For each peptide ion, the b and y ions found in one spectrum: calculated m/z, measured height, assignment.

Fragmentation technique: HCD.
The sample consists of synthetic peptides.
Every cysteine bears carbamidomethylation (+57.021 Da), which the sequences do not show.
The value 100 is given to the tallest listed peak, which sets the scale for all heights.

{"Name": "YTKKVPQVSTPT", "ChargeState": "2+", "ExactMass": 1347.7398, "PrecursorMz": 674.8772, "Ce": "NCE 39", "mass_to_charge": [120.066,217.118,265.118,318.166,393.213,423.248,521.308,620.377,845.488,944.556,1132.636], "i": [1,100,4,6,3,1,7,16,2,1,1], "ion": ["y1","y2","b2","y3","b3","b7^2","b4","b5","b7","b8","b10"]}

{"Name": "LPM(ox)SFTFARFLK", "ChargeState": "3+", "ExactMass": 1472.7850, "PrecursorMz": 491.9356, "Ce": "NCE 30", "mass_to_charge": [147.113,211.144,391.240,407.265,441.763,515.298,534.271,558.814,563.366,607.805,632.331,634.404,680.858,781.472,882.520,1029.588,1116.620], "i": [23,12,4,4,8,12,8,50,4,31,62,15,100,19,19,8,15], "ion": ["y1","b2","y6^2","y3","y7^2","y8^2","b9^2","y9^2","y4","b10^2","y10^2","y5","y11^2","y6","y7","y8","y9"]}

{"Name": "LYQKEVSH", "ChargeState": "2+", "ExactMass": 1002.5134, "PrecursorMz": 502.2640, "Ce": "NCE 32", "mass_to_charge": [156.077,243.109,277.155,300.161,342.177,364.190,405.213,445.722,471.220,533.308,599.315,662.351,727.373,761.419,848.451,890.437], "i": [100,60,36,3,29,17,15,99,41,3,91,11,76,9,11,34], "ion": ["y1","y2","b2","y5^2","y3","y6^2","b3","y7^2","y4","b4","y5","b5","y6","b6","b7","y7"]}

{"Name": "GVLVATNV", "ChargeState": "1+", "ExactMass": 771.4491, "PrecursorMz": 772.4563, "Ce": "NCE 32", "mass_to_charge": [157.097,232.129,270.181,333.177,369.250,404.214,440.287,503.282,541.334,655.377], "i": [10,17,100,10,23,5,10,3,5,1], "ion": ["b2","y2","b3","y3","b4","y4","b5","y5","b6","b7"]}

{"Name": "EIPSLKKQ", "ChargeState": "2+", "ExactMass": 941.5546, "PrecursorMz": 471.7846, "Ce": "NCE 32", "mass_to_charge": [147.076,243.134,275.171,302.195,350.721,403.266,516.350,603.382,700.435], "i": [8,8,15,2,100,12,13,34,57], "ion": ["y1","b2","y2","y5^2","y6^2","y3","y4","y5","y6"]}

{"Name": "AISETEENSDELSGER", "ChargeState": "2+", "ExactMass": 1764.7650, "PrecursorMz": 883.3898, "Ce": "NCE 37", "mass_to_charge": [175.119,185.128,272.160,304.162,361.183,448.215,561.299,690.342,805.369,874.379,892.401,1006.444,1135.486,1264.529,1365.576,1494.619,1581.651], "i": [51,54,20,5,38,68,53,100,34,9,64,95,92,72,77,15,42], "ion": ["y1","b2","b3","y2","y3","y4","y5","y6","y7","b8","y8","y9","y10","y11","y12","y13","y14"]}

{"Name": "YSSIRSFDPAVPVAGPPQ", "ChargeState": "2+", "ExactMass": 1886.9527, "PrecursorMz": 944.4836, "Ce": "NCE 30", "mass_to_charge": [147.076,244.129,341.182,398.203,469.241,562.772,607.320,612.306,660.833,665.362,764.430,841.420,932.520,956.447,1124.537,1223.605,1419.727,1490.764,1547.785], "i": [5,31,100,29,9,1,2,2,1,52,2,1,2,51,5,35,5,8,12], "ion": ["y1","y2","y3","y4","y5","b10^2","b5","b11^2","b12^2","y7","y8","b7","y10","b8","b10","b11","b13","b14","b15"]}

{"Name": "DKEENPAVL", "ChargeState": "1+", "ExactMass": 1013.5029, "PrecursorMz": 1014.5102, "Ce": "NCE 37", "mass_to_charge": [231.170,244.129,302.207,373.172,399.260,502.214,616.257,713.310,784.347,883.416], "i": [25,49,3,53,24,100,41,11,19,6], "ion": ["y2","b2","y3","b3","y4","b4","b5","b6","b7","b8"]}

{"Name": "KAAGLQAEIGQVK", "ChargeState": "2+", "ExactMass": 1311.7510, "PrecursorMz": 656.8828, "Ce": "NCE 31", "mass_to_charge": [147.113,200.139,246.181,271.176,328.198,374.240,385.214,431.261,441.282,441.756,470.267,534.296,544.345,557.317,569.341,583.830,640.378,673.388,744.425,769.420,872.484,882.504,939.526,985.568,1042.589,1067.584,1113.626,1166.653,1184.663], "i": [49,22,51,22,6,9,4,58,42,4,4,10,51,3,20,4,17,35,74,54,68,36,25,23,62,62,100,25,77], "ion": ["y1","b2","y2","b3","b4","y3","b8^2","y4","b5","b9^2","b10^2","b11^2","y5","y11^2","b6","b12^2","b7","y6","y7","b8","y8","b9","b10","y9","y10","b11","y11","b12","y12"]}

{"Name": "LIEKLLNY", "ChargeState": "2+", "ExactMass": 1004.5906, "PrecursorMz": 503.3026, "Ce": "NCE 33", "mass_to_charge": [182.081,227.175,296.124,356.218,409.208,446.761,484.313,522.292,597.397,650.387,710.481,779.430,824.524,892.514], "i": [47,41,26,6,7,2,47,7,33,21,12,100,9,27], "ion": ["y1","b2","y2","b3","y3","y7^2","b4","y4","b5","y5","b6","y6","b7","y7"]}

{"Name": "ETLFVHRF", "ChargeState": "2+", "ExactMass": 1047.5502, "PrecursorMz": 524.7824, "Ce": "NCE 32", "mass_to_charge": [166.086,231.098,279.661,322.187,344.182,353.195,409.737,459.246,460.261,558.315,705.383,818.467], "i": [34,21,6,18,11,19,16,71,17,90,100,39], "ion": ["y1","b2","y4^2","y2","b3","y5^2","y6^2","y3","y7^2","y4","y5","y6"]}

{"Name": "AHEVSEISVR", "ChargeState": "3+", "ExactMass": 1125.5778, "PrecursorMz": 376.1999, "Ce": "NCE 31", "mass_to_charge": [175.119,181.113,209.103,262.627,274.187,338.146,361.219,437.214,474.303,524.246,603.346,653.289], "i": [33,4,30,1,10,39,100,18,30,8,8,11], "ion": ["y1","y3^2","b2","b5^2","y2","b3","y3","b4","y4","b5","y5","b6"]}

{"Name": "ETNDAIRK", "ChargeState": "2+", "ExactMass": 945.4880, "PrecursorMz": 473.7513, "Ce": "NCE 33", "mass_to_charge": [147.113,303.214,409.230,416.298,487.335,602.362,716.405], "i": [66,41,29,29,59,72,100], "ion": ["y1","y2","y7^2","y3","y4","y5","y6"]}